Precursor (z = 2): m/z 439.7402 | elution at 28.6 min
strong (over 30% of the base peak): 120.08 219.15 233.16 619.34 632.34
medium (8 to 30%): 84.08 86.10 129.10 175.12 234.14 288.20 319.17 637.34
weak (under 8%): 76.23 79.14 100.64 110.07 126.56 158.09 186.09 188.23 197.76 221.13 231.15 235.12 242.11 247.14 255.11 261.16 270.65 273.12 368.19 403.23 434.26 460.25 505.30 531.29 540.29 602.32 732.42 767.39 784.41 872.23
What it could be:
- FVTAGDIR (firm)
PTMs: none
Molecular formula: C39H63N11O12
Theoretical neutral mass: 877.4658 Da
Error: +0.1 ppm
Share of listed intensity explained: 48%
Measured neutral mass: 877.466 Da
Peak identities: F immonium (120.08), a2 (219.15), y6 (632.34), L/I immonium (86.10), y2 (288.20), y1 (175.12), y5 (531.29), y3 (403.23), y1-NH3 (158.09), y4 (460.25), b2 (247.14)

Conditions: The sample is from Arabidopsis thaliana. Experimental condition: material: seedlings; time: 1 week old; genotype: gyf-1 complemented with pGYF1-GYF1-GFP; treatment: GFP-Trap pull-down; extract: GFP-Trap immunoprecipitate, on-bead digest. Proteins were cut into peptides with trypsin. The measurements used Orbitrap Eclipse as the mass spectrometer and HCD for fragmentation.